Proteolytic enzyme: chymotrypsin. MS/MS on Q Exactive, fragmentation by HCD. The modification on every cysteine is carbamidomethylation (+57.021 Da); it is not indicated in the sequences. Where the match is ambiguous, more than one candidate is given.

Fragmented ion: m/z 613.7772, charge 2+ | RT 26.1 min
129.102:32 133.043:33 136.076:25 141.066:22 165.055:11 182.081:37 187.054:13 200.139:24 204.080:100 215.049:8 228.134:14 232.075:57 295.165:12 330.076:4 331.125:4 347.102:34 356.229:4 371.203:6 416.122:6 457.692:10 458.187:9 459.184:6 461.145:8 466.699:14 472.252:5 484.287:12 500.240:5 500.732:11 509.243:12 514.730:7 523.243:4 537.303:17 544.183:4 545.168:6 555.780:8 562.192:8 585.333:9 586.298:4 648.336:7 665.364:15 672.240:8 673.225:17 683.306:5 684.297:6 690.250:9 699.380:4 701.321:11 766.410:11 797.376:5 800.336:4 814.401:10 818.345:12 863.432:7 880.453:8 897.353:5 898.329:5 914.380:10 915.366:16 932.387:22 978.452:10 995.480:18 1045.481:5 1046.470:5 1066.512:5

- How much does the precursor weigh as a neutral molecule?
  First m/z − 1.00728, then × 2: 1225.540 Da.

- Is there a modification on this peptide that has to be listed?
  No.

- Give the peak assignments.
  204.080 a2, 232.075 b2, 182.081 y1, 347.102 b3, 133.043 a1, 136.076 Y immonium, 200.139 int. AK, 932.387 b9, 995.480 y9, 537.303 y4, 673.225 b7-17, 915.366 b9-17, 665.364 y6, 466.699 b9(2+), 228.134 int. NL, 295.165 y2, 818.345 b8, 766.410 y7, 457.692 b9-18(2+), 914.380 b9-18, 978.452 y9-17, 458.187 b9-17(2+), 690.250 b7, 672.240 b7-18, 562.192 b5, 461.145 b4, 880.453 y8, 863.432 y8-17, 648.336 y6-17, 514.730 b10-17(2+), 545.168 b5-17, 371.203 int. GAKN, 1045.481 b10, 1066.512 y10, 331.125 int. DNT, 544.183 b5-18, 356.229 int. KNL, 523.243 b10(2+), 800.336 b8-18

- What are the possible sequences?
  CADNTGAKNLY [confident]

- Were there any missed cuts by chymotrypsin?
  1, namely after L10.

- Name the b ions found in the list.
  b2, b3, b4, b5, b7, b8, b9 and b10.